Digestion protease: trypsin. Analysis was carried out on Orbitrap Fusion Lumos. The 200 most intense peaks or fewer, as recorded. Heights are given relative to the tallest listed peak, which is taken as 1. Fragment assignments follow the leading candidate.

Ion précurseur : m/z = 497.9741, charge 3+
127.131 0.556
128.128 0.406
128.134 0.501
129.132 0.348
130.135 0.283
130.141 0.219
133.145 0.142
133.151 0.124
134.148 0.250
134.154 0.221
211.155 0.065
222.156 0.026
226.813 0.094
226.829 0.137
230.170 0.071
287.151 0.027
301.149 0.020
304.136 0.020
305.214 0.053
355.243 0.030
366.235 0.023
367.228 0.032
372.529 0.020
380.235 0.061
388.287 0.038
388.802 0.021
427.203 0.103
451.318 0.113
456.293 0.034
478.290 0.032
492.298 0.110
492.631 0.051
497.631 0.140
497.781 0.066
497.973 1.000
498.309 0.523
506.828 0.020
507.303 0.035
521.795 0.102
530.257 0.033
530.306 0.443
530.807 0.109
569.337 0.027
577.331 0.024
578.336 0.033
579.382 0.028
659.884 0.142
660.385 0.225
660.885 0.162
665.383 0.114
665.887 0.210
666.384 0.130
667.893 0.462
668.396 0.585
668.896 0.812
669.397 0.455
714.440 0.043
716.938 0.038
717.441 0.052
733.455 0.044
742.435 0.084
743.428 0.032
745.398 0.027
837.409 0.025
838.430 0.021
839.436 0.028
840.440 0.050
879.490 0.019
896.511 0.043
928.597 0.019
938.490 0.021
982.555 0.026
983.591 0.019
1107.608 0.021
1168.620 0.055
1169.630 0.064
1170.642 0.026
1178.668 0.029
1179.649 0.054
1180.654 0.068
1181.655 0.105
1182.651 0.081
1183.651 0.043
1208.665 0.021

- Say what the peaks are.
  451.318 is y1, 579.382 is y2, 733.455 is y4, 367.228 is y4++, 569.337 is y7++, 668.396 is y9++, 355.243 is b3, 456.293 is b4, 380.235 is b6++, 659.884 is y9-NH3++, 742.435 is b6-NH3, 896.511 is b8-NH3, 492.298 is prec-NH3+++, 497.973 is prec+++, 305.214 is tag ion, 127.131 is reporter ion, 128.128 is reporter ion, 128.134 is reporter ion, 129.132 is reporter ion, 130.135 is reporter ion, 130.141 is reporter ion, 133.145 is reporter ion, 133.151 is reporter ion, 134.148 is reporter ion, 134.154 is reporter ion, 492.631 is prec-NH3+++ 13C, 498.309 is prec+++ 13C, 660.385 is y9-NH3++ 13C, 660.885 is y9-NH3++ 13C2, 668.896 is y9++ 13C, 669.397 is y9++ 13C2

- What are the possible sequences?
  RVVTFRPGQK[+304.2071]
Match probability: 99%

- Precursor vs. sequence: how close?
  From the calculated m/z, 497.9742, an error of -0.1 ppm follows.

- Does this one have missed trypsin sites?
  Yes; the enzyme missed 1, after R1.

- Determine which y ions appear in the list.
  y1, y2, y4, y7 and y9.